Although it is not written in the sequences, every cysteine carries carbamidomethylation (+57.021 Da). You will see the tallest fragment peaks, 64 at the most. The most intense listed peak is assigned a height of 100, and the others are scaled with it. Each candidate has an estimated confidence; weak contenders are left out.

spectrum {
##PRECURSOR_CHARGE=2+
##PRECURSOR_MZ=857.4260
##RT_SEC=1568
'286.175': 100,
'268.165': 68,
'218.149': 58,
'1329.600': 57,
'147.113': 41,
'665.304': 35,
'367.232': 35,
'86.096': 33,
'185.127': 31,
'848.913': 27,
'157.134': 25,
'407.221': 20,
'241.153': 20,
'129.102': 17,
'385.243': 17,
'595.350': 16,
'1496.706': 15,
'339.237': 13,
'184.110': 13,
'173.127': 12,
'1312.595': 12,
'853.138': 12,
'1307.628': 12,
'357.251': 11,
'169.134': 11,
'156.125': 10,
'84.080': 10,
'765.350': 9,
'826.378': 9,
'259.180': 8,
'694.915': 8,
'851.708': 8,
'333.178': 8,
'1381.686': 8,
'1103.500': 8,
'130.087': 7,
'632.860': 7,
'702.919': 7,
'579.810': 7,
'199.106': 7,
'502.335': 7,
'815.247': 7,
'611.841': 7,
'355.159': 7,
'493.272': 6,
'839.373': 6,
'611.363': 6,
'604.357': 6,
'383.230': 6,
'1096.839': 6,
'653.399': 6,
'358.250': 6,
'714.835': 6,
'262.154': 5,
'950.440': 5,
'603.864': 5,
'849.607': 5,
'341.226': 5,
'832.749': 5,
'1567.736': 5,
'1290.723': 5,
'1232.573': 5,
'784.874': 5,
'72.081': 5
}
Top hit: ALTVPELTQQMFDAK + a sodium ion in place of a proton (+21.982 Da) (site open)
Chance of being right: 90%
Peak annotations: 72.081 (Imm-V), 84.080 (Imm-K-NH3), 86.096 (Imm-L/I), 129.102 (y1-H2O), 130.087 (y1-NH3), 147.113 (y1), 157.134 (a2), 185.127 (b2), 218.149 (y2), 268.165 (b3-H2O), 286.175 (b3), 333.178 (y3), 357.251 (a4), 367.232 (b4-H2O), 385.243 (b4), 665.304 (y11²⁺), 714.835 (y12²⁺), 848.913 (precursor-NH3²⁺), 950.440 (y8-H2O), 1232.573 (y10), 1312.595 (y11-NH3), 1329.600 (y11), 1381.686 (b12), 1496.706 (b13), 1567.736 (b14)

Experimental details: In terms of species, the sample is from Equus caballus. Sample details: material: spermatozoa; method: reversed-phase UHPLC, positive ESI, Q-TOF, auto MS/MS, label-free. For digestion, trypsin was used. Frag. method: CID.